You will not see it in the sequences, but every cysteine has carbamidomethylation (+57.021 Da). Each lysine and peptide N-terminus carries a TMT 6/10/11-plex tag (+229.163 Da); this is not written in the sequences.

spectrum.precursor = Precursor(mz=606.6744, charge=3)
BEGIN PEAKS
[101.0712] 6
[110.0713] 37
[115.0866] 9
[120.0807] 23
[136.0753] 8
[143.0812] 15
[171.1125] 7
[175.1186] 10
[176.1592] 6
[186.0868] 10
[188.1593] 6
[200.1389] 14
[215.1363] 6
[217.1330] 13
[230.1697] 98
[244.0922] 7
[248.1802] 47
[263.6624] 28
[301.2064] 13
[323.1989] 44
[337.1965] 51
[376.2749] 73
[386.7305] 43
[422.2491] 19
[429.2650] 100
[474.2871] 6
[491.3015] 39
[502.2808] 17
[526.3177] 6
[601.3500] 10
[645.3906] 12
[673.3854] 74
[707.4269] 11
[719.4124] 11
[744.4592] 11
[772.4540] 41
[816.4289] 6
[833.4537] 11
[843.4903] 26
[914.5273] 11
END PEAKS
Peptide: AQPFVAAANIDDK (0.99)
Modified residues: only the fixed ones | Molecular formula: C76[13C]8H134N18[15N]2O24 | Explained intensity: 61% | Bonds covered: 11 of 12 | From protein: PDZ and LIM domain protein 3 (Pdlim3, O70209) | Species: Mus musculus | Order not shown by the fragments: I10-D11
Fragment matches: 429.2650 (b2), 230.1697 (cleaved tag), 673.3854 (b4), 376.2749 (y1), 772.4540 (b5), 491.3015 (y2), 843.4903 (b6), 120.0807 (F immonium), 143.0812 (int AA), 301.2064 (b1), 645.3906 (a4), 719.4124 (y4), 744.4592 (a5), 833.4537 (y5), 914.5273 (b7), 186.0868 (int AN), 115.0866 (int AA-CO), 171.1125 (int VA), 816.4289 (y5-NH3), 526.3177 (b3), 101.0712 (Q immonium)

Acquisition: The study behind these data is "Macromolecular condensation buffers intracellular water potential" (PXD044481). This one is from Mus musculus. Sample conditions: material: primary lung fibroblasts; tmt channels: control, hypoosmotic, hyperosmotic, low temperature, high temperature (duplicates) mixed in one run. Proteolytic enzyme: trypsin. Which instrument and fragmentation? Q Exactive and HCD.